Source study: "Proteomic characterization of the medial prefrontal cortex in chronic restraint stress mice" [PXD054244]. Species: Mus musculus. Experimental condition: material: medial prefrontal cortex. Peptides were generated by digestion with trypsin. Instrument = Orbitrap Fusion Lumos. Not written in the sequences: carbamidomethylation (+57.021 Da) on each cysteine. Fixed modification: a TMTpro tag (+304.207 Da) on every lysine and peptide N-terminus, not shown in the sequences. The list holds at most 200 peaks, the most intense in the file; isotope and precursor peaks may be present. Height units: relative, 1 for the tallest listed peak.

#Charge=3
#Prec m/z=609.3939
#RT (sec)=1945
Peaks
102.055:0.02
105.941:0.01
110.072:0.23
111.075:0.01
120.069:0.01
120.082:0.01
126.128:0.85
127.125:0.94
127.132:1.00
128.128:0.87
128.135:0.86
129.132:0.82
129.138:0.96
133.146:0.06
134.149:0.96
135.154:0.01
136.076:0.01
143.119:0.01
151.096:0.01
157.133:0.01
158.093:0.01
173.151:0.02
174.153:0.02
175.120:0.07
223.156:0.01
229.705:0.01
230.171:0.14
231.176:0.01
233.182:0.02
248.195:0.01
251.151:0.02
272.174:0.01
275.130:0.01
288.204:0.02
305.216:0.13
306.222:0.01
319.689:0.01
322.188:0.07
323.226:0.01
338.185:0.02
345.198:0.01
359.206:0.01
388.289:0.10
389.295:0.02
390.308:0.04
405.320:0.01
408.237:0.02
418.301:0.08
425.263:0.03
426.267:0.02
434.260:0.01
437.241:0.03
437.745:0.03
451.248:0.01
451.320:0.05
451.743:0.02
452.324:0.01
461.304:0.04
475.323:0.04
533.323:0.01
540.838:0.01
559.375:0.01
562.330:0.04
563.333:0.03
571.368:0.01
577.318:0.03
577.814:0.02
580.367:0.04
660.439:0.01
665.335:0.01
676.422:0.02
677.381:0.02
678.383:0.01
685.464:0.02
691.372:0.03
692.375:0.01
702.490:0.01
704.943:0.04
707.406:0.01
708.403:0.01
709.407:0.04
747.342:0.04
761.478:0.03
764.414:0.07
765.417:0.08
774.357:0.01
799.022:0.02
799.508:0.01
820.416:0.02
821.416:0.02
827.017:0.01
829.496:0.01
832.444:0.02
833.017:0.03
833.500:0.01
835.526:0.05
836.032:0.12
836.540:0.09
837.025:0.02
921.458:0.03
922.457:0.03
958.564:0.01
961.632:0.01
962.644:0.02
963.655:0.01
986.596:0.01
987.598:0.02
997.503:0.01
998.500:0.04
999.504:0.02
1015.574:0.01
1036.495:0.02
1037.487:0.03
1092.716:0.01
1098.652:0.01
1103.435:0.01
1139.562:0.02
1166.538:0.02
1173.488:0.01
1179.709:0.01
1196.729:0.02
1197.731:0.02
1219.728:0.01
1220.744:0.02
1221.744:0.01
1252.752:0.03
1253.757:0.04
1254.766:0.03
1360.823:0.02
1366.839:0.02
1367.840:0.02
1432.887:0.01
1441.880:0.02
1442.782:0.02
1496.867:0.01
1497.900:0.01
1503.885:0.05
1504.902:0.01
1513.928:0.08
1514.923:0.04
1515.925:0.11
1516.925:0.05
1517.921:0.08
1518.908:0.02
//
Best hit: LGPLKEEK
Match confidence: 90%
Chemical formula: C65[13C]21H147N13[15N]6O22; Calculated monoisotopic mass: 1825.1495 Da; Source protein: Receptor-type tyrosine-protein phosphatase N2 (Ptprn2, P80560); Position in protein: 316-323; Species: Mus musculus; Precursor neutral mass: 1825.160 Da; Order taken from the database: P3-L4
Assignments: 102.055 immonium E, 126.128 reporter, 127.125 reporter, 127.132 reporter, 128.128 reporter, 128.135 reporter, 129.132 reporter, 129.138 reporter, 133.146 reporter, 134.149 reporter, 135.154 reporter, 305.216 whole tag, 306.222 whole tag M+1, 390.308 a1, 418.301 b1, 451.320 y1, 452.324 y1 M+1, 475.323 b2, 571.368 y4^2+, 580.367 y2, 676.422 y6^2+, 685.464 b4, 704.943 y7^2+, 709.407 y3